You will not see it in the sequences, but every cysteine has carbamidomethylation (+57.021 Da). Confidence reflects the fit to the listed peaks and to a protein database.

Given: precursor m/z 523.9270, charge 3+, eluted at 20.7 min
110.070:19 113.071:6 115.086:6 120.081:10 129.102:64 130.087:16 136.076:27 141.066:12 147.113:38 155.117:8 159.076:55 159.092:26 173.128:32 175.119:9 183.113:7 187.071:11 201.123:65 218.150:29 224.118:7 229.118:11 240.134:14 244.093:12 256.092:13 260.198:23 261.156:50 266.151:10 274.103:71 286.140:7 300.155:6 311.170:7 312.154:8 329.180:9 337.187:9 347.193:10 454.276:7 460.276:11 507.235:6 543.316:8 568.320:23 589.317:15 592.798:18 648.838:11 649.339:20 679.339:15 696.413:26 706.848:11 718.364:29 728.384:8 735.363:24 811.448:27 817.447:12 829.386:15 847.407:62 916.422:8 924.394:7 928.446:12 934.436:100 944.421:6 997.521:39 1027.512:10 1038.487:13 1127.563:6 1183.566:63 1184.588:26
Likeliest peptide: TGDIGEWDKNGHLK
Reliability: 0.99
Calculated mass: 1568.7583 Da
Share of listed intensity explained: 36%
Bonds covered: 9 of 13
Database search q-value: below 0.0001
Protein: AMP-dependent synthetase/ligase domain-containing protein (SMACR_01764, A0A8S9A0U6)
Protein positions: 546-559
Protein's organism: Sordaria macrospora
Peak labels:
110.070 19 immonium H
113.071 6 none
115.086 6 none
120.081 10 none
129.102 64 y1-H2O
130.087 16 y1-NH3
136.076 27 none
141.066 12 b2-H2O
147.113 38 y1
155.117 8 none
159.076 55 b2
159.092 26 immonium W
173.128 32 none
175.119 9 none
183.113 7 none
187.071 11 none
201.123 65 none
218.150 29 none
224.118 7 none
229.118 11 none
240.134 14 none
244.093 12 none
256.092 13 b3-H2O
260.198 23 y2
261.156 50 none
266.151 10 none
274.103 71 b3
286.140 7 int(GDI)
300.155 6 int(IGE)
311.170 7 none
312.154 8 none
329.180 9 none
337.187 9 none
347.193 10 none
454.276 7 y4
460.276 11 none
507.235 6 none
543.316 8 none
568.320 23 y5
589.317 15 none
592.798 18 none
648.838 11 y11^2
649.339 20 none
679.339 15 none
696.413 26 y6
706.848 11 none
718.364 29 none
728.384 8 none
735.363 24 none
811.448 27 y7
817.447 12 none
829.386 15 none
847.407 62 none
916.422 8 none
924.394 7 none
928.446 12 none
934.436 100 none
944.421 6 none
997.521 39 y8
1027.512 10 none
1038.487 13 none
1127.563 6 none
1183.566 63 none
1184.588 26 none
Another precursor seems to contribute: LSEEELEAK, charge 2, m/z 524.27; its peaks: 201.123 b2, 218.150 y2, 347.193 y3, 460.276 y4, 589.317 y5, 718.364 y6, 847.407 y7, 934.436 y8

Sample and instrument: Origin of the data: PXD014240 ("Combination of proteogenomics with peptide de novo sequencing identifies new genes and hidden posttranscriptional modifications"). The biological source of the sample is Sordaria macrospora. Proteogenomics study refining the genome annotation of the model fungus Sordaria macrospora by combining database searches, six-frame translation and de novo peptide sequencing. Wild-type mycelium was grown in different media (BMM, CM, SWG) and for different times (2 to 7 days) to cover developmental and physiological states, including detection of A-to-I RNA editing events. Experimental condition: strain: R19027 (wild type); genotype: wild type; genome: PRJNA391581; material: mycelium; time: 7 days; medium: BMM liquid medium; method: trypsin digestion, pH 8. Cleaved with trypsin.